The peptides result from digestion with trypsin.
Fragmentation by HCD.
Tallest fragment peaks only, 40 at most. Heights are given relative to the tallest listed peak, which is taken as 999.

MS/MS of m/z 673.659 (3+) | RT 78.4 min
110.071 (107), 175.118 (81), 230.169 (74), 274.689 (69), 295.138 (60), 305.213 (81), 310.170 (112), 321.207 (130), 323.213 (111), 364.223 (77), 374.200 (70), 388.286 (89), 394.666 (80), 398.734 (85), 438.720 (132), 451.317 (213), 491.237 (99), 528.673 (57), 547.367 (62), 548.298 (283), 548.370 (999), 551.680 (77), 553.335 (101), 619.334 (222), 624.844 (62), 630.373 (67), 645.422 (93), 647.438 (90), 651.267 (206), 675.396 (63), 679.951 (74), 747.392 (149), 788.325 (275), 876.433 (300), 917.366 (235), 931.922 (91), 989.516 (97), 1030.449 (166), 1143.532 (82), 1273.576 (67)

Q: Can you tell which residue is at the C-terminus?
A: Arginine, written R.

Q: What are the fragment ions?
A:
mz,ion
110.07,imm H
175.12,y1
305.21,cleaved tag
394.67,y6++
491.24,y4
548.30,b3
619.33,b4
651.27,y5
747.39,b5
788.33,y6
876.43,b6
917.37,y7
989.52,b7
1030.45,y8
1143.53,y9

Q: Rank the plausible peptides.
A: (tmtpro)-GGEAQELLEHC(cam)GVC(cam)R
Probability correct: 99%

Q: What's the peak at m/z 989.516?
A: The peak at m/z 989.516 is b7: the first 7 residues (GGEAQEL), charge 1+.